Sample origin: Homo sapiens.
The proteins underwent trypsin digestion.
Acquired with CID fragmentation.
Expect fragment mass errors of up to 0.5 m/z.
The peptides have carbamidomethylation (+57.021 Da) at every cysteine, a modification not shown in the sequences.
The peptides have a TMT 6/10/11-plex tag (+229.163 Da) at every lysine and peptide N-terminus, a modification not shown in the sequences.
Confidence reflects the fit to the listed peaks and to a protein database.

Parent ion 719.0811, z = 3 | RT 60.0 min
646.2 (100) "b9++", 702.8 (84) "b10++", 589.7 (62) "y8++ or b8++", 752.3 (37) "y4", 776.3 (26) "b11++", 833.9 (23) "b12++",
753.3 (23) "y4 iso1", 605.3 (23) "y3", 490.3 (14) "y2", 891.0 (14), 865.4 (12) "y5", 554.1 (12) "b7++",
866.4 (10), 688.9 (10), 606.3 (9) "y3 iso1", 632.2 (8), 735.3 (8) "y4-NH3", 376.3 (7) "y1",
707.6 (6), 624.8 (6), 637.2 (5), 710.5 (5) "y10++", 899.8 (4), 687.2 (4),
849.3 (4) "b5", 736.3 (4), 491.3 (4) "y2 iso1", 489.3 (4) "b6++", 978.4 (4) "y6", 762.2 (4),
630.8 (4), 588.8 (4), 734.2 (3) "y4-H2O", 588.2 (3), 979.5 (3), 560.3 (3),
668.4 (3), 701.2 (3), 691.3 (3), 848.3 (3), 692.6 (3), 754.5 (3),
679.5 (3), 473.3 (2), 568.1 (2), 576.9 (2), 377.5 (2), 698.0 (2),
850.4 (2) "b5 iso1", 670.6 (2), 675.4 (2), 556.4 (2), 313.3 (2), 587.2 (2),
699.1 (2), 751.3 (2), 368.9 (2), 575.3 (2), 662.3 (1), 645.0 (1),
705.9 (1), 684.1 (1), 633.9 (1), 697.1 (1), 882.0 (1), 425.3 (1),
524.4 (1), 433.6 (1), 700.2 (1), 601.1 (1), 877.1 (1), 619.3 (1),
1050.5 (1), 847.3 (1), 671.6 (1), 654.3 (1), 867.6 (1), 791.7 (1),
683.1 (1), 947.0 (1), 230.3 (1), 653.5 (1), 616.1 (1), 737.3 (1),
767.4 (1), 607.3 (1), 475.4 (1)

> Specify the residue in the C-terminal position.
K (lysine).

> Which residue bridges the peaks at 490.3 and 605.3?
The gap is 115.0, which matches aspartate (D), residue mass 115.0.

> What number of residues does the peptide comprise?
Residues: 14.

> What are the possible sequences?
{"QHQLIQEALIFDNK": "near certain"}